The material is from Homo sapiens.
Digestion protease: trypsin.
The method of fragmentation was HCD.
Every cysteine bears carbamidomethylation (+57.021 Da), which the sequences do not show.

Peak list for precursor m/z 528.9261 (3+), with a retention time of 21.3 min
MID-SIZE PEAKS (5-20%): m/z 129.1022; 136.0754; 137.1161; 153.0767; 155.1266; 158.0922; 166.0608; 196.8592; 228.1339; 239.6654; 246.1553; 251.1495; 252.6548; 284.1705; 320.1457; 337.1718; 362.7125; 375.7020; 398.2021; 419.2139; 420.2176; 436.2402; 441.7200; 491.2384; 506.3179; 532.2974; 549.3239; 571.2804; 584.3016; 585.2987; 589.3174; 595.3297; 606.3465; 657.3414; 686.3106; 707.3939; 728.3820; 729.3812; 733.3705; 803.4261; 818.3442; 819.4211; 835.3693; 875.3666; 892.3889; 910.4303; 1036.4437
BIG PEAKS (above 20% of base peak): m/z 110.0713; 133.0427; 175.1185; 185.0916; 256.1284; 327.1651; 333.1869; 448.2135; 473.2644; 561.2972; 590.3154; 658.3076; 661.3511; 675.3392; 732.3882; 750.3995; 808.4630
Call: (carb)-HRVIGSGCNLDSAR, 99%
Modifications: carbamylation on the N-terminus; Chemical formula: C62H105N25O22S; Error: -1.4 ppm; Matched intensity: 57%; From protein: L-lactate dehydrogenase B chain (LDHB, P07195); Location: 157-170; Protein's organism: Homo sapiens; Precursor neutral mass: 1583.756 Da
Peak identities: 110.07 is immonium H, 133.04 is immonium C(cam), 153.08 is a1, 158.09 is y1-NH3, 175.12 is y1, 228.13 is int. NL, 246.16 is y2, 320.15 is b2-NH3, 333.19 is y3, 337.17 is b2, 375.70 is b7++, 419.21 is b3-NH3, 436.24 is b3, 448.21 is y4, 532.30 is b4-NH3, 549.32 is b4, 561.30 is y5, 589.32 is b5-NH3, 606.35 is b5, 658.31 is y6-NH3, 675.34 is y6, 732.39 is b7-H2O, 733.37 is b7-NH3, 750.40 is b7, 818.34 is y7-NH3, 835.37 is y7, 875.37 is y8-NH3, 892.39 is y8, 910.43 is b8, 1036.44 is y10